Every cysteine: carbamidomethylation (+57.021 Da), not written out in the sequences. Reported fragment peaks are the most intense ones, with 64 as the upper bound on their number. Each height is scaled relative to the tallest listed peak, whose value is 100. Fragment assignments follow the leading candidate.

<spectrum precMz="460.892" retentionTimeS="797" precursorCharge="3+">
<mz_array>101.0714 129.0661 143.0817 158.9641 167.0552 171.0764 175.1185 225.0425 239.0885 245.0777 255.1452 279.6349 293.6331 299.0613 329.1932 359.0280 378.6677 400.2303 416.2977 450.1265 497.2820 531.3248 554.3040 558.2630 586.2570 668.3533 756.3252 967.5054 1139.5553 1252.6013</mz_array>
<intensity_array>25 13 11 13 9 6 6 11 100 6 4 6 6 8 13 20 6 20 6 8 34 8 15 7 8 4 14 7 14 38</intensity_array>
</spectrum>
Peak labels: no assignments
Putative peptide: none found

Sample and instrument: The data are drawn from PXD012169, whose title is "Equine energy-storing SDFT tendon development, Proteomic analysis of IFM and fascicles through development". The biological source of the sample is Equus caballus. Sample conditions: material: superficial digital flexor tendon interfascicular matrix; time: 1-2 years. Enzyme used for proteolysis: trypsin. Tandem mass spectra were obtained on Q Exactive.